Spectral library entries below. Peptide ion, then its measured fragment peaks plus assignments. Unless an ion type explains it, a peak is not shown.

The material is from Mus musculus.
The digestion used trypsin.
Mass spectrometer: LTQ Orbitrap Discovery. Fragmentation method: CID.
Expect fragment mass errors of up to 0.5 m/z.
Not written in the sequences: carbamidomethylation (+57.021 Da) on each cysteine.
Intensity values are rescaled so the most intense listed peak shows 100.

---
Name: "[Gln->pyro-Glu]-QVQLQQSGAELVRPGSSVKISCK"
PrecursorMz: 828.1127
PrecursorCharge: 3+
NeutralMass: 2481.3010
productMz: [339.10, 394.28, 452.03, 452.84, 580.16, 610.05, 659.66, 708.21, 715.78, 752.26, 758.47, 780.65, 795.15, 796.23, 844.51, 888.04, 952.03, 965.34, 1016.04, 1045.12, 1062.46, 1063.51, 1072.59]
intensity: [44, 4, 23, 3, 6, 58, 18, 7, 35, 19, 16, 25, 13, 5, 41, 100, 76, 2, 51, 3, 25, 10, 33]
ann: ["b3", "y3", "b4", "b4 M+1", "b5", "y11++", "y12++ or b19+++", "b6", "y13++", "y21-H2O+++", "y21+++", "y14++", "b7", "b7 M+1", "y16++", "y17++", "y18++", "y9", "y19++", "b20++", "y10", "y10 M+1", "y20++"]
Match probability: 99%

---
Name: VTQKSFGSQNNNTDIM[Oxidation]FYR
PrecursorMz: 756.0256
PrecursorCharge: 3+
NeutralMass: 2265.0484
productMz: [485.37, 596.38, 632.30, 652.37, 653.38, 691.26, 704.06, 723.02, 788.54, 818.05, 835.62, 860.27, 861.69, 905.73, 961.29, 969.67, 1033.66, 1075.49, 1083.97]
intensity: [39, 18, 70, 13, 39, 49, 44, 76, 52, 20, 43, 100, 44, 19, 68, 40, 35, 62, 16]
ann: ["y3", "b11++", "y4", "y10++", "b12++", "b6", "b13++", "y18+++", "y13++", "b15++", "b8", "y6", "y14++", "y15++", "y7", "y16++", "y17++", "y8", "y18++"]
Match probability: 99%

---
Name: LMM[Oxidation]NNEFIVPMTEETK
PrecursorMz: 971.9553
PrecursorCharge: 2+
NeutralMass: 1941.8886
productMz: [732.11, 749.12, 818.28, 835.25, 836.37, 896.25, 934.38, 935.41, 992.13, 993.24, 1009.16, 1010.26, 1047.33, 1048.27, 1090.54, 1091.38, 1092.28, 1108.15, 1109.32, 1194.36, 1566.54]
intensity: [5, 6, 2, 100, 32, 6, 30, 9, 20, 8, 12, 2, 17, 4, 10, 29, 16, 46, 12, 12, 2]
ann: ["b6-NH3", "b6", "y7-NH3", "y7", "y7 M+1", "b7", "y8", "y8 M+1", "b8-NH3", "b8-NH3 M+1", "b8", "b8 M+1", "y9", "y9 M+1", "b9-H2O", "b9-NH3", "b9-NH3 M+1", "b9", "b9 M+1", "y10", "b13"]
Match probability: 90%
Other possibilities: LM[Oxidation]MNNEFIVPMTEETK - 10%

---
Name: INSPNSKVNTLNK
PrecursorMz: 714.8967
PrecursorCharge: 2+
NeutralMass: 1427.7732
productMz: [261.27, 297.10, 315.11, 374.08, 558.14, 589.34, 592.36, 595.06, 601.44, 658.34, 688.14, 822.40, 903.53, 954.52, 1017.57, 1037.55, 1055.51, 1056.67, 1114.50, 1115.39, 1168.46, 1169.50, 1201.44, 1282.75]
intensity: [11, 12, 9, 11, 47, 18, 34, 14, 100, 18, 37, 7, 21, 9, 15, 16, 19, 16, 56, 42, 20, 13, 19, 7]
ann: ["y2", "b3-H2O", "b3", "y3", "y10++", "y5", "y11-H2O++", "b6-H2O", "y11++", "y12++", "y6", "b8-H2O", "y8", "b9", "y9", "b10-H2O", "b10", "b10 M+1", "y10", "y10 M+1", "b11", "b11 M+1", "y11", "b12"]
Match probability: 99%